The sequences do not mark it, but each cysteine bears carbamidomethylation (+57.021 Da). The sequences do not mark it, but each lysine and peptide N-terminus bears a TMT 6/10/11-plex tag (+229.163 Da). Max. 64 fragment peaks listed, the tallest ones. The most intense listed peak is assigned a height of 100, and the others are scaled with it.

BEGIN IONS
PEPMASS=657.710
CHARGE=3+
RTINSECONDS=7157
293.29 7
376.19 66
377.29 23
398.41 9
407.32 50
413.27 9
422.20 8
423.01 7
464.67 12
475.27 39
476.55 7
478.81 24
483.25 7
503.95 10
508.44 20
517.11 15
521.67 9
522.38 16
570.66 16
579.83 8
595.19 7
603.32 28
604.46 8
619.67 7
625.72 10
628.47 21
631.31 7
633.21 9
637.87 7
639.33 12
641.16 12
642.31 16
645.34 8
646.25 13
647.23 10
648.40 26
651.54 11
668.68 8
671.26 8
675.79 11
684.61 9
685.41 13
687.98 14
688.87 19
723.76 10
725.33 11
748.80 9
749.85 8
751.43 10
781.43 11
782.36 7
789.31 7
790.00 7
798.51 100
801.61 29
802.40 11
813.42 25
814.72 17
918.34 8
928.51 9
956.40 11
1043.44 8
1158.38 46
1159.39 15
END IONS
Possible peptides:
  TSVGDGPLSDPIQVK - very strong, 99%
PTMs: only the fixed ones
Bond coverage: 10 of 14
Observed mass: 1970.108 Da
Cleavage: one end was not made by the enzyme
Stretches of unproven order: T1-V3, G4-D5, G6-P7
Annotated peaks: b14++ (798.51) | y1 (376.19) | y5++ (407.32) | b10 (1158.38) | y2 (475.27) | y3 (603.32) | y5 (813.42) | b8++ (478.81) | y1 isotope (377.29) | b11++ (628.47) | y7++ (508.44) | b9++ (522.38) | y10++ (642.31) | b10-H2O++ (570.66) | b10 isotope (1159.39) | b3 (517.11) | y6++ (464.67) | b12-H2O++ (675.79) | b8 (956.40) | b13++ (748.80) | b7-H2O++ (413.27) | y6 (928.51) | b10++ (579.83) | y3 isotope (604.46) | b9 (1043.44) | b7++ (422.20) | b5-H2O (671.26) | b14-H2O++ (789.31)

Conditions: The study covers Homo sapiens and Mus musculus. Recorded for this sample: material: hippocampus; tmt channels: Ubqln2 knockout and wild type littermates mixed; method: TMT10-plex SPS-MS3, Orbitrap Fusion; fraction: 4. Protein digestion was performed with trypsin. Fragmented by CID. Fragment m/z values are accurate only to about 0.5.